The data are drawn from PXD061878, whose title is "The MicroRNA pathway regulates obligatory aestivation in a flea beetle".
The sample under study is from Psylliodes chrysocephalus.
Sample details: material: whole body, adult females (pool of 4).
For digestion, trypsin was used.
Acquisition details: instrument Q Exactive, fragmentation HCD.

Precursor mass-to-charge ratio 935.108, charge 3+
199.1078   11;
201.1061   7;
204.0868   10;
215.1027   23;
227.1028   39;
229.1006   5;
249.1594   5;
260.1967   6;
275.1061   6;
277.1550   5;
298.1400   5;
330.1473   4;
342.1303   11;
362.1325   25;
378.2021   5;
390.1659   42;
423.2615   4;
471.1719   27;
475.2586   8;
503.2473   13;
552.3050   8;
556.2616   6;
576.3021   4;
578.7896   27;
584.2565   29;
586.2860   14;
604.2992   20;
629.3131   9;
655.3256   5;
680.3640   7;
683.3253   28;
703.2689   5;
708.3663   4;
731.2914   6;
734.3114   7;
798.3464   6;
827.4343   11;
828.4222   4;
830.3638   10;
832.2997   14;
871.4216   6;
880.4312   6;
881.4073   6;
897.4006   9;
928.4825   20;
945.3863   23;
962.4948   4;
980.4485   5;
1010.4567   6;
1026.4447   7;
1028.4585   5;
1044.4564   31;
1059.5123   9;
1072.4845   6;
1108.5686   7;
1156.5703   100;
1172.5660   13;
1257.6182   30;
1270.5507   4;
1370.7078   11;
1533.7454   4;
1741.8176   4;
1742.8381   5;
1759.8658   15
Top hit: DVM[+15.9949]PDEEIVPEYLTPMTFQEYLK - 99%
Modified residues: oxidation on M3 | Explained intensity: 82% | Backbone bonds with an ion: 17 of 22 | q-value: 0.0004 | Protein match: Uncharacterized protein (PSYICH_LOCUS1754, A0A9P0CJC7) | Position in protein: 200-222 | Observed mass: 2802.302 Da
Peak annotations: y2 = 260.20, y3 = 423.26, y4 = 552.31, y5 = 680.36, y6 = 827.43, y7 = 928.48, y8 = 1059.51, y9 = 1156.57, y9²⁺ = 578.79, y10 = 1257.62, y10²⁺ = 629.31, y11 = 1370.71, y12 = 1533.75, y14 = 1759.87, y14²⁺ = 880.43, b2 = 215.10, b3 = 362.13, b6 = 703.27, b7 = 832.30, b8 = 945.39, b9 = 1044.46, b11 = 1270.55, y14-NH3 = 1742.84, y14-H2O²⁺ = 871.42, b3-CH4SO = 298.14, b9-H2O = 1026.44, internal TP = 199.11, internal PM-CO = 201.11, internal PE = 227.10, internal PM = 229.10, internal YL-CO = 249.16, internal YL = 277.16, internal TPM = 330.15, internal PDE = 342.13, internal YLT = 378.20, internal PEY = 390.17, internal PDEE = 471.17, internal YLTP = 475.26, internal PEYL = 503.25, internal PDEEI = 584.26, internal PEYLT = 604.30, internal PDEEIV = 683.33